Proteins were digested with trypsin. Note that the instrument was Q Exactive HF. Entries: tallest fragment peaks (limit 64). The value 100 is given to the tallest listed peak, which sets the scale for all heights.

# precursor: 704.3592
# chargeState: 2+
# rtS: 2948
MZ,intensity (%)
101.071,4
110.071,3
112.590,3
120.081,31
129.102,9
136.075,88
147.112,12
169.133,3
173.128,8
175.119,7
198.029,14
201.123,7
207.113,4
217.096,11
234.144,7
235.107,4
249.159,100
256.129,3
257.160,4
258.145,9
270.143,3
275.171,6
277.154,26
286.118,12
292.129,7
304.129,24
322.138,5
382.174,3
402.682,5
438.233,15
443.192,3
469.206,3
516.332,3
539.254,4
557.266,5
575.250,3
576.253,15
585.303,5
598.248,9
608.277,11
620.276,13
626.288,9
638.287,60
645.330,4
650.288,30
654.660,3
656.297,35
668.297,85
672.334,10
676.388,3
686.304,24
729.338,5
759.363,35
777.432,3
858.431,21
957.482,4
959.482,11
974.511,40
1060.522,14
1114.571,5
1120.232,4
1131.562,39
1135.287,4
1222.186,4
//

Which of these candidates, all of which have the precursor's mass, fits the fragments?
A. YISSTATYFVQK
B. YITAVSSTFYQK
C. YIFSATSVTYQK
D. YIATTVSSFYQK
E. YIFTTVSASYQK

D, namely YIATTVSSFYQK. Counting the matched b and y ions gives 4 for A, 7 for B, 5 for C, 11 for D and 5 for E.

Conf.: secure, 99%
Peaks accounted for: 249.159 is a2 | 136.075 is immonium Y | 1131.562 is y10 | 759.363 is y6 | 120.081 is immonium F | 277.154 is b2 | 304.129 is int SSF-18 | 858.431 is y7 | 438.233 is y3 | 1060.522 is y9 | 147.112 is y1 | 217.096 is int SF-18 | 959.482 is y8 | 672.334 is y5 | 129.102 is y1-18 | 258.145 is y2-17 | 173.128 is int TV-28 | 201.123 is int TV | 292.129 is int YQ | 275.171 is y2 | 585.303 is y4 | 322.138 is int SSF | 257.160 is y2-18 | 207.113 is int SF-28 | 235.107 is int SF | 101.071 is immonium Q